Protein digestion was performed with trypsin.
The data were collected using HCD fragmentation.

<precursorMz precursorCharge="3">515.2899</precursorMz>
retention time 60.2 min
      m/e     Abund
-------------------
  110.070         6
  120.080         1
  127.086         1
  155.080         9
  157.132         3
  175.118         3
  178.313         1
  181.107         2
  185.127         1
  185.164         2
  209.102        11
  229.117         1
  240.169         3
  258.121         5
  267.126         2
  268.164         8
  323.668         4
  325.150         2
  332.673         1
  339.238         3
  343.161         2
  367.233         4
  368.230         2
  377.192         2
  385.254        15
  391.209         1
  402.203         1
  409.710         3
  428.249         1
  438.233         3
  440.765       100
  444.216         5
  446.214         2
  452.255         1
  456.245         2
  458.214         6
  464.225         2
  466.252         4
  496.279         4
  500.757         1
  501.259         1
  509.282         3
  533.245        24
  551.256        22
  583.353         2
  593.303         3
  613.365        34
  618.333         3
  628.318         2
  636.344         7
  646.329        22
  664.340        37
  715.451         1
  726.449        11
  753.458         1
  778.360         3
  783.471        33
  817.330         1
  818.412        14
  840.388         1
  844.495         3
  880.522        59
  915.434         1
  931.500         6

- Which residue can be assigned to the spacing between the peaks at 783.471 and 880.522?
  Delta = 97.051; match: proline (P) (residue mass 97.053).

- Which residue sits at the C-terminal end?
  Arginine, R.

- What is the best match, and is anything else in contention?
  {"HAPASSLPGLVEPLR": "99%"}

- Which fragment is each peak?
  {"110.070": "imm(H)", "127.086": "int. PG-CO", "155.080": "int. PG", "175.118": "y1", "181.107": "a2", "209.102": "b2", "229.117": "int. VE", "267.126": "b6-H2O^2", "268.164": "int. LPG", "323.668": "b7-H2O^2", "332.673": "b7^2", "343.161": "int. PASS", "367.233": "int. PGLV", "368.230": "y3-NH3", "377.192": "b4", "385.254": "y3", "409.710": "b9^2", "440.765": "y8^2", "446.214": "b5-H2O", "456.245": "int. PASSL", "464.225": "b5", "466.252": "b10^2", "496.279": "int. PGLVE", "509.282": "precursor-H2O^3", "533.245": "b6-H2O", "551.256": "b6", "613.365": "y5", "636.344": "a7", "646.329": "b7-H2O", "664.340": "b7", "726.449": "y6", "783.471": "y7", "818.412": "b9", "880.522": "y8", "931.500": "b10"}

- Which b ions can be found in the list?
  b2, b4, b5, b6, b7, b9 and b10.